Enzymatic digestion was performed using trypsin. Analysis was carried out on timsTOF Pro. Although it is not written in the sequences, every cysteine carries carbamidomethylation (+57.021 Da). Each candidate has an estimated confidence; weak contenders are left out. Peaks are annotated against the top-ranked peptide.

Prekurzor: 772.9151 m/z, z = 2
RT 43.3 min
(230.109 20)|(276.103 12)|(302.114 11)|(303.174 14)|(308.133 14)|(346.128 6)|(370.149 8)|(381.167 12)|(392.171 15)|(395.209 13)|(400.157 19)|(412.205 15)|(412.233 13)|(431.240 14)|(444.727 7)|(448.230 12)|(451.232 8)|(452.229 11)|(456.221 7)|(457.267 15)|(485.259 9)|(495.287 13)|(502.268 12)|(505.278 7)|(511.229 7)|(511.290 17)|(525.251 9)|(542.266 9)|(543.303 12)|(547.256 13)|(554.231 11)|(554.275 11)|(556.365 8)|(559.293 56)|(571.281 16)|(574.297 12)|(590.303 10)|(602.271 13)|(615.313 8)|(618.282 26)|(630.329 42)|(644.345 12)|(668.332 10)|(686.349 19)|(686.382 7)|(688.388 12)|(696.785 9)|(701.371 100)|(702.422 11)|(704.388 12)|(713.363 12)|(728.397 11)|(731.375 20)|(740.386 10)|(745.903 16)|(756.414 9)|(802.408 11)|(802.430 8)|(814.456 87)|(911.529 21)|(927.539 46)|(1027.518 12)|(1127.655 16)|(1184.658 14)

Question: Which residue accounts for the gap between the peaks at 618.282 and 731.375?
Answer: Spacing 113.093 -> leucine or isoleucine (L/I), residue mass 113.084.

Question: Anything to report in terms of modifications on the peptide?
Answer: None to report.

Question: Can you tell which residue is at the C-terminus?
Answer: Arginine (R).

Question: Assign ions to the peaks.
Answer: 303.17 y2, 431.24 y4, 502.27 y5, 559.29 y6, 630.33 y7, 701.37 y8, 814.46 y9, 927.54 y10, 1127.66 y12, 1184.66 y13, 230.11 b3, 618.28 b7, 731.38 b8, 542.27 y6-NH3, 728.40 y16-H2O^2, 400.16 b5-H2O, 713.36 b8-H2O

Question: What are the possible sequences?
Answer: AASMGSLLLAAGAAGQR
Probability: 99%